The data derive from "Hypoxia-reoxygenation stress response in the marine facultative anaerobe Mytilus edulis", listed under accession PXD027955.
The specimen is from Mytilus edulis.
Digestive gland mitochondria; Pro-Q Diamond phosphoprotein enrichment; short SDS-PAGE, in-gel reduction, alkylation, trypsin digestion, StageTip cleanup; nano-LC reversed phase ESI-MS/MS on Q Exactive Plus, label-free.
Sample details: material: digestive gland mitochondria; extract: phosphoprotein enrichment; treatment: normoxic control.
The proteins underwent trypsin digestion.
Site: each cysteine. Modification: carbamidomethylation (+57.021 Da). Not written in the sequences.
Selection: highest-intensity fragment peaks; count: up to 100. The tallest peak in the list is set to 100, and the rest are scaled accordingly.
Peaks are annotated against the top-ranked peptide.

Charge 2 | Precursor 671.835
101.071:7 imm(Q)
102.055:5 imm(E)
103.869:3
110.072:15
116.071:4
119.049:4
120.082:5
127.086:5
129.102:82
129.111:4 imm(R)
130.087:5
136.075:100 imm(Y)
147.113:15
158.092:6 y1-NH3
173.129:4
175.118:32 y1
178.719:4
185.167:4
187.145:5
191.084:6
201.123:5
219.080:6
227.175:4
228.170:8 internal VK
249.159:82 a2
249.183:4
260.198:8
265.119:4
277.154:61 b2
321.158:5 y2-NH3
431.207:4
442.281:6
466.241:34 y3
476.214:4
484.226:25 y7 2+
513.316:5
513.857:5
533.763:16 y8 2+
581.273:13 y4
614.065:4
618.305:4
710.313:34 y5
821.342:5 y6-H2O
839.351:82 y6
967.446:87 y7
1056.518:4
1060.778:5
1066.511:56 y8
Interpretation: YLVKEEDQYR
Confidence in the match: almost certain
Other candidates: n/a
Modifications: none
Formula: C60H91N15O20
Calculated monoisotopic mass: 1341.6565 Da
Matched intensity: 74%
Cleavages seen: 7 of 9
Source protein: DNA polymerase subunit gamma-1 (MEDL_34650, A0A8S3SMI3)
Protein's organism: Mytilus edulis
Measured neutral mass: 1341.655 Da